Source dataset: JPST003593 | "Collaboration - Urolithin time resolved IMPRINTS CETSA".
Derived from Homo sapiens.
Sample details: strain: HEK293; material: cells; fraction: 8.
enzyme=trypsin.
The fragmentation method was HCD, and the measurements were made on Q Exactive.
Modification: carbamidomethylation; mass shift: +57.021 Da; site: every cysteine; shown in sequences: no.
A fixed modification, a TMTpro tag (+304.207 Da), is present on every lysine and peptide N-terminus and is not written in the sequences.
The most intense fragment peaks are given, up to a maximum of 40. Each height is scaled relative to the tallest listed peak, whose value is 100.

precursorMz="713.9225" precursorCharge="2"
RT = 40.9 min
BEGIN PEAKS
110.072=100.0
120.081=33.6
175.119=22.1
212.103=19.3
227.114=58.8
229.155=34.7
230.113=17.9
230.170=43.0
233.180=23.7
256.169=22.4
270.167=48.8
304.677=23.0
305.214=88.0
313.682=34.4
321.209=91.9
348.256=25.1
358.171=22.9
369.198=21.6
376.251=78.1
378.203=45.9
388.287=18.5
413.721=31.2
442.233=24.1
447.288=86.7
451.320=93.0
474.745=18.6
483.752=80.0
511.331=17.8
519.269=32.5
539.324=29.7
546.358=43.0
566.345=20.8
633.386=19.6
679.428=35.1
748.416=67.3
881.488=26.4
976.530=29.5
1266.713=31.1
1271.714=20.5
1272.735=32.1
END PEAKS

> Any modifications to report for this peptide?
Nope.

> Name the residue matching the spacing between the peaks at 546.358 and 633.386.
Gap: 87.028 | Match: serine (S) | Residue mass: 87.032

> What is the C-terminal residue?
Lysine, K.

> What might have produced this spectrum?
AAVSDLDK
Conf.: 99%

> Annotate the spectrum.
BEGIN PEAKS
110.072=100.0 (?)
120.081=33.6 (?)
175.119=22.1 (?)
212.103=19.3 (?)
227.114=58.8 (?)
229.155=34.7 (?)
230.113=17.9 (?)
230.170=43.0 (?)
233.180=23.7 (?)
256.169=22.4 (?)
270.167=48.8 (?)
304.677=23.0 (?)
305.214=88.0 (cleaved tag)
313.682=34.4 (?)
321.209=91.9 (?)
348.256=25.1 (a1)
358.171=22.9 (?)
369.198=21.6 (?)
376.251=78.1 (b1)
378.203=45.9 (?)
388.287=18.5 (?)
413.721=31.2 (?)
442.233=24.1 (?)
447.288=86.7 (b2)
451.320=93.0 (y1)
474.745=18.6 (?)
483.752=80.0 (?)
511.331=17.8 (?)
519.269=32.5 (?)
539.324=29.7 (?)
546.358=43.0 (b3)
566.345=20.8 (y2)
633.386=19.6 (b4)
679.428=35.1 (y3)
748.416=67.3 (b5)
881.488=26.4 (y5)
976.530=29.5 (b7)
1266.713=31.1 (?)
1271.714=20.5 (?)
1272.735=32.1 (?)
END PEAKS